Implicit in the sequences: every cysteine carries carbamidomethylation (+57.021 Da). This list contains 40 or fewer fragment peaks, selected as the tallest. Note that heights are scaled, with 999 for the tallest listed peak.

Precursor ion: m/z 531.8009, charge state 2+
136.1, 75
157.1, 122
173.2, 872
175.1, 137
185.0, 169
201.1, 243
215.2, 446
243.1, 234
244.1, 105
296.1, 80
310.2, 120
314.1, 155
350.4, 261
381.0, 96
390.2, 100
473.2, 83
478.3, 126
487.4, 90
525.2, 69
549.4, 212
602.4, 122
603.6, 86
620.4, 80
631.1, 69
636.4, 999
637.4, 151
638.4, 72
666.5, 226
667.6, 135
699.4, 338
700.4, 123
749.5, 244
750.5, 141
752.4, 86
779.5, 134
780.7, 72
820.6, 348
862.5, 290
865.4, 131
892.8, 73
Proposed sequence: EIAISAFGVR (confidence 99%)
Modifications: none
Molecular formula: C48H79N13O14
Theoretical neutral mass: 1061.5869 Da
Share of listed intensity explained: 44%
Bonds covered: 6 of 9
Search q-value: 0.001
Precursor neutral mass: 1061.587 Da
Residues whose order the peaks leave open: E1-I2, F7-V9
Fragment assignments: 175.1: y1 +R; 478.3: y4 +FGV; 549.4: y5 +A; 636.4: y6 +S; 749.5: y7 +I; 820.6: y8 +A; 243.1: b2 +EI; 314.1: b3 +A; 157.1: y1-H2O; 296.1: b3-H2O; 215.2: a2; 637.4: y6 iso1; 750.5: y7 iso1

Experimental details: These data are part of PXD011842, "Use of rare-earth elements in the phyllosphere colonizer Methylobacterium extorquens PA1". Material from Methylorubrum extorquens PA1 was analysed. The sample: strain: PA1; material: bacterial cells. The proteins had been digested by trypsin. Spectra were recorded on Orbitrap Fusion using HCD fragmentation. Fragment m/z values are accurate only to about 0.5.